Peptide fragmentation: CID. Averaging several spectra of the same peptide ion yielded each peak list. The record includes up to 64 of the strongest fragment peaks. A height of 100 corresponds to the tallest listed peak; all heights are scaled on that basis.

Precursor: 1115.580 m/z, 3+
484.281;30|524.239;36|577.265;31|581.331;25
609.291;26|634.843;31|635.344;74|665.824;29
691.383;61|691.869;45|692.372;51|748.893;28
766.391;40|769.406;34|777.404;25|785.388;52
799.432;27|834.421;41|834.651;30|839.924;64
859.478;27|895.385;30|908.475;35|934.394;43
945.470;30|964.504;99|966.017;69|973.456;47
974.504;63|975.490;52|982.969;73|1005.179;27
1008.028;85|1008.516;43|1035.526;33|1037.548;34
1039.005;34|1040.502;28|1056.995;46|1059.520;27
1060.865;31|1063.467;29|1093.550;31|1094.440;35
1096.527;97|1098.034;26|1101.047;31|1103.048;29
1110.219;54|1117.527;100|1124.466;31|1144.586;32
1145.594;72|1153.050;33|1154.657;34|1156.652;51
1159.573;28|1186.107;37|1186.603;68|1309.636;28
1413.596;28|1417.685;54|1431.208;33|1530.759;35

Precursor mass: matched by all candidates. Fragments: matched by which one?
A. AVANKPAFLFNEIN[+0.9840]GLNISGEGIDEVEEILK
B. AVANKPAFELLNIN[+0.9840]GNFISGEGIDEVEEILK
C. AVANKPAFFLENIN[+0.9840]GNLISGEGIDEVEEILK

Choice B, AVANKPAFELLNIN[+0.9840]GNFISGEGIDEVEEILK. Looking at matched b and y ions, we get 14 for A, 21 for B and 14 for C.

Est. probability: 95%
What each peak is: 484.28 [b5], 581.33 [b6], 634.84 [b12++], 635.34 [b7-NH3], 665.82 [y12++], 691.38 [b13++], 748.89 [b14++], 777.40 [b15++], 799.43 [b8], 834.42 [b16++], 859.48 [y7], 964.50 [b18++], 973.46 [y18-H2O++], 974.50 [y8], 1008.03 [b19++], 1008.52 [b19++ isotope], 1039.01 [y19++], 1101.05 [b21++], 1144.59 [y10], 1154.66 [b11], 1186.11 [b23++], 1186.60 [b23++ isotope], 1417.69 [y13], 1431.21 [y26++], 1530.76 [y14]